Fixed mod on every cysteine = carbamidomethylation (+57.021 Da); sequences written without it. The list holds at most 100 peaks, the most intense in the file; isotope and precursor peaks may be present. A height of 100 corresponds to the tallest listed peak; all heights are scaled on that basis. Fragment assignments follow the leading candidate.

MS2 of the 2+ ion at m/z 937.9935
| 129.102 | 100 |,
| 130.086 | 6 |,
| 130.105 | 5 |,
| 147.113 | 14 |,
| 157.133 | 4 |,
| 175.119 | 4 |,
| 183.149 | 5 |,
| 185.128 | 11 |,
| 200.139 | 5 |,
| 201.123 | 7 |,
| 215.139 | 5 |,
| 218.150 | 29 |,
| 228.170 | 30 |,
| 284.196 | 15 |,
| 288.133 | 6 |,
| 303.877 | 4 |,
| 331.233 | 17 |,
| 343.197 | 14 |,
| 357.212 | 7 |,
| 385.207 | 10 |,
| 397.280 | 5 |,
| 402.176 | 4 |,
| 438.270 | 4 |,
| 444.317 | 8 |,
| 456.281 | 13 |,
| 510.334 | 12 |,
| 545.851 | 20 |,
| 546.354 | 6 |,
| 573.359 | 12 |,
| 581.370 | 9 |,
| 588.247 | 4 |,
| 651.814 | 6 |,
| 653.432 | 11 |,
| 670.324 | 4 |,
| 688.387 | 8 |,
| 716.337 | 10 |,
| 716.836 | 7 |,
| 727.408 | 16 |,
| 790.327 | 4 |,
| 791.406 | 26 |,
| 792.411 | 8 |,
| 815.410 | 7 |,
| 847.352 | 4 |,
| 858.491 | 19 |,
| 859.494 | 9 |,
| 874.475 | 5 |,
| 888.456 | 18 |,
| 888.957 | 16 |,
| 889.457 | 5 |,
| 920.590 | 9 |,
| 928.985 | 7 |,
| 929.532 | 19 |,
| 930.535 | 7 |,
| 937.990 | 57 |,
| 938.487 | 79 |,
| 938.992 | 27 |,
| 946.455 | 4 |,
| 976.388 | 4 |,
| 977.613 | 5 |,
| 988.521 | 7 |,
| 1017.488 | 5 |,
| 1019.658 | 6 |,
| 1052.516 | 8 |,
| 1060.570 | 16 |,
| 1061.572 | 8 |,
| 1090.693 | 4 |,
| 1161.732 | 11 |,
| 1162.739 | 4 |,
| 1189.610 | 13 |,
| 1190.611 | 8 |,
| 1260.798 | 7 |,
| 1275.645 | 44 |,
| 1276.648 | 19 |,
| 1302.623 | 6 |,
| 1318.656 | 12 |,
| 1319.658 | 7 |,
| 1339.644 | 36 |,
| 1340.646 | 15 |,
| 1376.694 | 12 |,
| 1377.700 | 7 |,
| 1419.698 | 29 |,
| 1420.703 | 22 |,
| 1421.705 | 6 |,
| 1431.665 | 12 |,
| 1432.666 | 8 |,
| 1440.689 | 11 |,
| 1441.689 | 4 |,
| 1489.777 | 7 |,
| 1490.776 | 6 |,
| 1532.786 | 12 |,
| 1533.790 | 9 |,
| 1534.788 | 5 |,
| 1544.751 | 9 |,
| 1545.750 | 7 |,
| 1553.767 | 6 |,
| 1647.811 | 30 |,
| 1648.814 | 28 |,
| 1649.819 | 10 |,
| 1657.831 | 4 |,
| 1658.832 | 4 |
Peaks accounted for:
147.113	y1
218.150	y2
331.233	y3
444.317	y4
573.359	y5
688.387	y6
858.491	y8
929.532	y9
1060.570	y10
1189.610	y11
1318.656	y12
1419.698	y13
1532.786	y14
1647.811	y15
888.456	y16++
228.170	b2
343.197	b3
456.281	b4
815.410	b7
946.455	b8
1017.488	b9
1302.623	b12
651.814	b12++
1431.665	b13
716.337	b13++
1544.751	b14
1657.831	b15
129.102	y1-H2O
130.086	y1-NH3
200.139	y2-H2O
201.123	y2-NH3
438.270	b4-H2O
928.985	precursor-H2O++
937.990	precursor++
157.133	int(IA-CO)
185.128	int(IA)
215.139	int(LT)
357.212	int(KN(+0.98)L)
130.105	y1-H2O isotope
716.836	b13++ isotope
859.494	y8 isotope
888.957	y16++ isotope
889.457	y16++ 2nd isotope
930.535	y9 isotope
938.487	precursor++ isotope
938.992	precursor++ 2nd isotope
1061.572	y10 isotope
1190.611	y11 isotope
1319.658	y12 isotope
1420.703	y13 isotope
1421.705	y13 2nd isotope
1432.666	b13 isotope
1533.790	y14 isotope
1534.788	y14 2nd isotope
1545.750	b14 isotope
1648.814	y15 isotope
1649.819	y15 2nd isotope
1658.832	b15 isotope
Peptide call: VKN(+0.98)LTEEMAGLDEIIAK [high, 99%]
Modifications: deamidation on N3
Theoretical neutral mass: 1873.9707 Da
Matched intensity: 68%
Cleavages seen: 15 of 16
Precursor neutral mass: 1873.972 Da

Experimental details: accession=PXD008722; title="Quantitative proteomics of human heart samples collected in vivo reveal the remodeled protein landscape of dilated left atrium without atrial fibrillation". The sample analysed here came from Homo sapiens. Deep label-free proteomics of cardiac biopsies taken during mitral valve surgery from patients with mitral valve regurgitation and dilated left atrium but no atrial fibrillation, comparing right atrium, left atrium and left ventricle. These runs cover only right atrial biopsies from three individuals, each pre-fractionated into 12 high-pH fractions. Recorded for this sample: material: right atrium biopsy; clinical group: mitral valve regurgitation; fraction: 8. Digestion was done with trypsin. Acquisition: HCD on Q Exactive.